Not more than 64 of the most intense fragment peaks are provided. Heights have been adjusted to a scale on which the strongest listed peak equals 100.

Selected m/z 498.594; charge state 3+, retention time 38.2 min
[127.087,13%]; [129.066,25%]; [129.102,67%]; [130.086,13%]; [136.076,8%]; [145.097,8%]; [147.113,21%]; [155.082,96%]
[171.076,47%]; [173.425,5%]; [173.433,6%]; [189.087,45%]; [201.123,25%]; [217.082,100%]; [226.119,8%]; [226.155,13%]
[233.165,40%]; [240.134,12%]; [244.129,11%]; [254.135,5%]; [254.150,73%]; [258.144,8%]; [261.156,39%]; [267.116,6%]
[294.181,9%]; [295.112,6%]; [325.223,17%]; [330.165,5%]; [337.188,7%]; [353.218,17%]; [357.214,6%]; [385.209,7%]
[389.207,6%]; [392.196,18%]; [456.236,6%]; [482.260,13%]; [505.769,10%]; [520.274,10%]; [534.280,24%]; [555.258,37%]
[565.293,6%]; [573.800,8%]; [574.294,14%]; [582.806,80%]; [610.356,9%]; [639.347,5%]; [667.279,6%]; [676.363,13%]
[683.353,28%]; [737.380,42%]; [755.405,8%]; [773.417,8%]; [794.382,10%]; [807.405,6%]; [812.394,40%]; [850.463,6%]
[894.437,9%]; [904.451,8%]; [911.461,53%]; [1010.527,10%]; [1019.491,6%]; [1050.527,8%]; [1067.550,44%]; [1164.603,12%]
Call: TDIPGVVEKYMNK
Certainty: 0.99
Modifications: none | Molecular formula: C66H108N16O21S | Calculated monoisotopic mass: 1492.7596 Da | Bond coverage: 11 of 12 | Precursor neutral mass: 1492.760 Da | Order not fixed by the main ion series: T1-D2
Annotated peaks:
[127.087,13%] int(PG-CO); [129.066,25%] unassigned; [129.102,67%] y1-H2O; [130.086,13%] y1-NH3; [136.076,8%] imm Y; [145.097,8%] unassigned; [147.113,21%] y1; [155.082,96%] int(PG)
[171.076,47%] unassigned; [173.425,5%] unassigned; [173.433,6%] unassigned; [189.087,45%] a2; [201.123,25%] unassigned; [217.082,100%] b2; [226.119,8%] unassigned; [226.155,13%] unassigned
[233.165,40%] unassigned; [240.134,12%] int(EK-H2O); [244.129,11%] y2-NH3; [254.135,5%] unassigned; [254.150,73%] int(PGV); [258.144,8%] int(EK); [261.156,39%] y2; [267.116,6%] int(YM-CO)
[294.181,9%] unassigned; [295.112,6%] int(YM); [325.223,17%] unassigned; [330.165,5%] b3; [337.188,7%] unassigned; [353.218,17%] int(PGVV); [357.214,6%] int(VEK); [385.209,7%] int(GVVE)
[389.207,6%] unassigned; [392.196,18%] y3; [456.236,6%] y7++; [482.260,13%] int(PGVVE); [505.769,10%] y8++; [520.274,10%] int(VEKY); [534.280,24%] y9++; [555.258,37%] y4
[565.293,6%] b6-H2O; [573.800,8%] y10-H2O++; [574.294,14%] y10-NH3++; [582.806,80%] y10++; [610.356,9%] int(PGVVEK); [639.347,5%] y11++; [667.279,6%] unassigned; [676.363,13%] unassigned
[683.353,28%] y5; [737.380,42%] unassigned; [755.405,8%] unassigned; [773.417,8%] unassigned; [794.382,10%] y6-H2O; [807.405,6%] unassigned; [812.394,40%] y6; [850.463,6%] unassigned
[894.437,9%] y7-NH3; [904.451,8%] unassigned; [911.461,53%] y7; [1010.527,10%] y8; [1019.491,6%] unassigned; [1050.527,8%] y9-NH3; [1067.550,44%] y9; [1164.603,12%] y10

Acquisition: The protease used was trypsin. These are HCD spectra acquired on Orbitrap Fusion.